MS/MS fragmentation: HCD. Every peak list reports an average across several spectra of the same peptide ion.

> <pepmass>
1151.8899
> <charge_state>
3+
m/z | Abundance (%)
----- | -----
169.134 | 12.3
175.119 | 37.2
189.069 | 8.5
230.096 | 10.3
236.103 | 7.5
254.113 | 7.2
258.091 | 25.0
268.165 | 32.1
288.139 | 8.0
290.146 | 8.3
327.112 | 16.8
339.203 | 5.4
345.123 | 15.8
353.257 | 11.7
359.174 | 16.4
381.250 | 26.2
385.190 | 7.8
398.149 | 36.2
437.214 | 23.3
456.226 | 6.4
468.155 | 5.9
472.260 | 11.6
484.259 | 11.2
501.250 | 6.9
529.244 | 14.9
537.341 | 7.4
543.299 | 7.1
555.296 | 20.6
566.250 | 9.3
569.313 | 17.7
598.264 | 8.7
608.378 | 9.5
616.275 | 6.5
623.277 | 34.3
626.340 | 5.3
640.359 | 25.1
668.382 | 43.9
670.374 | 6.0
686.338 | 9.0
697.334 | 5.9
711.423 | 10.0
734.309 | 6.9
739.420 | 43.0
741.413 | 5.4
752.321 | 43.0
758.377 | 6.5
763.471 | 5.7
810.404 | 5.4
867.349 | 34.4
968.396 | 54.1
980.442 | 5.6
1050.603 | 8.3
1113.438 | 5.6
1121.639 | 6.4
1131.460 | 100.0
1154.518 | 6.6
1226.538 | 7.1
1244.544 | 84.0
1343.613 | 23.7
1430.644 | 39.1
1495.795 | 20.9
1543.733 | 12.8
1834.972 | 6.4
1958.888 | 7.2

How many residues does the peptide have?
33 residues in total.

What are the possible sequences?
MGVPVAIAPTIASTDAPC(+57.02)SALSVIYTDEGEFDR
Confidence in the match: 0.99

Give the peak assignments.
175.119 (y1) | 290.146 (y2) | 437.214 (y3) | 623.277 (y5) | 752.321 (y6) | 867.349 (y7) | 968.396 (y8) | 1131.460 (y9) | 1244.544 (y10) | 1343.613 (y11) | 1430.644 (y12) | 1543.733 (y13) | 1958.888 (y17) | 189.069 (b2) | 288.139 (b3) | 385.190 (b4) | 484.259 (b5) | 555.296 (b6) | 668.382 (b7) | 739.420 (b8) | 1050.603 (b11) | 1121.639 (b12) | 1495.795 (b16) | 734.309 (y6-H2O) | 1226.538 (y10-H2O) | 711.423 (a8) | 230.096 (int PC(+57.02)-CO) | 258.091 (int PC(+57.02)) | 268.165 (int PVA) | 327.112 (int PC(+57.02)S-H2O) | 345.123 (int PC(+57.02)S) | 381.250 (int PVAI) | 529.244 (int PC(+57.02)SAL) | 616.275 (int PC(+57.02)SALS)

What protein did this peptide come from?
Glycerol dehydrogenase (gldA, P0A9S5), residues 107 to 139.